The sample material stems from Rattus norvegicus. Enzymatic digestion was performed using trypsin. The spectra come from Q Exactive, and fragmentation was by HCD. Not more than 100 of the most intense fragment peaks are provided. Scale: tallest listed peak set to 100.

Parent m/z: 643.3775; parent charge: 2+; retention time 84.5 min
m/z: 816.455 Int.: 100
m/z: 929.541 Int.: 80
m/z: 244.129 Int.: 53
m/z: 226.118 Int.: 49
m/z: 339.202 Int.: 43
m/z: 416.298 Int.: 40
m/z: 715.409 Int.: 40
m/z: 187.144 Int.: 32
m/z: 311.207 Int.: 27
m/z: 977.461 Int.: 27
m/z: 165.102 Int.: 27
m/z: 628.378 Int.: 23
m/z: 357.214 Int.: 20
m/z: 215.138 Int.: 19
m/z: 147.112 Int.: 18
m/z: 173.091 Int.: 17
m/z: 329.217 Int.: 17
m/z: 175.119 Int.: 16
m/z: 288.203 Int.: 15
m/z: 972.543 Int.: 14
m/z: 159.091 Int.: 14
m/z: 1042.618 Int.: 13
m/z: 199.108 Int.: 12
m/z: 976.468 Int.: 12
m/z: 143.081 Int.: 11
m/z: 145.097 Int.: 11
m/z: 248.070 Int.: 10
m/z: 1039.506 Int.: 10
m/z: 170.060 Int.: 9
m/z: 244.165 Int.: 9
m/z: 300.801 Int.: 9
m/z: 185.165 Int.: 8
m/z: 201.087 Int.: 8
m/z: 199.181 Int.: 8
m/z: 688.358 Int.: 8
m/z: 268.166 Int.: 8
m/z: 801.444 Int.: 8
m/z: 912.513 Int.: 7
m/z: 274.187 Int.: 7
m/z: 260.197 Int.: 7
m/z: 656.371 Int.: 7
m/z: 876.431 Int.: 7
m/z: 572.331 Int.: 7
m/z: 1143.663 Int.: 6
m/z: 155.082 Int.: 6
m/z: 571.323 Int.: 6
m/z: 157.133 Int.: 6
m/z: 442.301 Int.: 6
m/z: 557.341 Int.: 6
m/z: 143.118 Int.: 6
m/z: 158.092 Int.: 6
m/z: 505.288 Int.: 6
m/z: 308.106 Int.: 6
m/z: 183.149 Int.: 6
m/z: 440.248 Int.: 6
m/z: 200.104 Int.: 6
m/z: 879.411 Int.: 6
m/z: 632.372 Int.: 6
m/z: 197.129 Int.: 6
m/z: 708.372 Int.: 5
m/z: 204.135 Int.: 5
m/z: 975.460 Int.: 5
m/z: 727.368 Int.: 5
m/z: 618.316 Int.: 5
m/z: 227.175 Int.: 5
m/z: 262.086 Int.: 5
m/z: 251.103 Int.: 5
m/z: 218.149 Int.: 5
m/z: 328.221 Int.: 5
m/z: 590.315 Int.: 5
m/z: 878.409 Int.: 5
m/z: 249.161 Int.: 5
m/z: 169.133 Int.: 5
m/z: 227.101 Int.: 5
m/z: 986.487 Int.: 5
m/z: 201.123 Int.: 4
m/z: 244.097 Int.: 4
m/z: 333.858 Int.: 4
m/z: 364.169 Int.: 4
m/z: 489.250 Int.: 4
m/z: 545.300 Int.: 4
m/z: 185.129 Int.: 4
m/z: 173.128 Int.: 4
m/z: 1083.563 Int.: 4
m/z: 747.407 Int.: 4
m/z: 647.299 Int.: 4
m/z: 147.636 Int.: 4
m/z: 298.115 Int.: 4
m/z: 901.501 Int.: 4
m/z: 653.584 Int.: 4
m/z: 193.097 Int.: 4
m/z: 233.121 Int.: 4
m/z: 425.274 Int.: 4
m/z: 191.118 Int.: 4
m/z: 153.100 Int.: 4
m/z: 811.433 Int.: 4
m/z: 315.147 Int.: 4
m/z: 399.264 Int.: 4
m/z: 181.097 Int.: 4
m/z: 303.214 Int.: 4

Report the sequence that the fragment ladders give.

Neutral mass 1284.740 Da (precursor m/z 643.3775, 2+).

y series, reading in from the C-terminus, initial value water plus a proton (19.018):
y1 147.112: +128.094 = K
y2 303.214: +156.102 = R
y3 416.298: +113.084 = L/I
y5 628.378: +212.080 = perhaps D + P (order unknown)
y6 715.409: +87.031 = S
y7 816.455: +101.046 = T
y8 929.541: +113.086 = L/I
y9 1042.618: +113.077 = L/I
y10 1143.663: +101.045 = T
MH+ - last y ion: 142.08 = a gap consistent with A + A

b ions: N-terminus first, starting mass one proton (1.007):
b2 143.081: +142.074 = a gap consistent with A + A
b3 244.129: +101.048 = T
b4 357.214: +113.085 = L/I

These singly charged ions give only part of the sequence: <gap 142.074>TLLTS<gap 212.080>LRK. L = Leu or Ile.

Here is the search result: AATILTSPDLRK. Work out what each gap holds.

The gap of 142.074 is AA, calculated 142.074.
The gap of 212.080 is PD, calculated 212.080.
The whole peptide comes to 1284.740 Da, against 1284.740 measured.

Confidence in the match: very high, 99%
Fragment matches:
143.081: b2
145.097: internal-AT-CO
147.112: y1
155.082: internal-AT-H2O
173.091: internal-AT
187.144: internal-TI-CO
197.129: internal-TI-H2O
199.181: internal-IL-CO
215.138: internal-TI
226.118: b3-H2O
227.175: internal-IL
244.129: b3
303.214: y2
328.221: internal-TIL
329.217: a4
339.202: b4-H2O
357.214: b4
416.298: y3
628.378: y5
715.409: y6
816.455: y7
912.513: y8-NH3
929.541: y8
1042.618: y9
1143.663: y10